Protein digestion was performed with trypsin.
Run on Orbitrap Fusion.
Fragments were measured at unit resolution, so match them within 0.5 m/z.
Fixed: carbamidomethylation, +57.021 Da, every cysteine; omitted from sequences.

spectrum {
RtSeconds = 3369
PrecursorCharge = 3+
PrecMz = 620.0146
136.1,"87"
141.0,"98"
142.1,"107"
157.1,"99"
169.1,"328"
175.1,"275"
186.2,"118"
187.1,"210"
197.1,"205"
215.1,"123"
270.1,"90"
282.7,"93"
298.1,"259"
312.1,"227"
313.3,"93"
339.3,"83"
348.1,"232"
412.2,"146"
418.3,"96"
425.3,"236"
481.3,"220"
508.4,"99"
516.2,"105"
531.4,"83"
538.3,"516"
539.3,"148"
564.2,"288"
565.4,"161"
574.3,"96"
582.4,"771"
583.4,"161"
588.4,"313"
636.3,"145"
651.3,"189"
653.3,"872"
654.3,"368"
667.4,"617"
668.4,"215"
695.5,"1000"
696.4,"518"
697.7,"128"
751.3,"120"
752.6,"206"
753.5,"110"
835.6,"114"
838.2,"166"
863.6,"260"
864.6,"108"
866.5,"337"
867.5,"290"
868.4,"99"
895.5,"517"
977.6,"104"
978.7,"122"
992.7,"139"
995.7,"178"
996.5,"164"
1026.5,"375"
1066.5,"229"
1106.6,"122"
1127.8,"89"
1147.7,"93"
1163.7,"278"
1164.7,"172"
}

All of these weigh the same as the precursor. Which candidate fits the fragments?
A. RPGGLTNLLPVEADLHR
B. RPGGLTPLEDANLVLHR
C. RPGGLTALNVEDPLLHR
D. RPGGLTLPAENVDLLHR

D
b and y ion matches: 7 for A, 10 for B, 10 for C and 19 for D.

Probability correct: 99%
Explained peaks:
y1 +R	175.1
y2 +H	312.1
y3 +L	425.3
y4 +L	538.3
y5 +D	653.3
y6 +V	752.6
y7 +N	866.5
y8 +E	995.7
y9 +A	1066.5
y10 +P	1163.7
b5	481.3
b7 +TL	695.5
b9 +PA	863.6
b10 +E	992.7
b11 +N	1106.6
y5-17	636.3
y1-18 or y2^2+	157.1
b6 or y10^2+	582.4
y4 isotope	539.3
y5 isotope	654.3
b7 isotope	696.4
y6 isotope	753.5
b9 isotope	864.6
y10 isotope	1164.7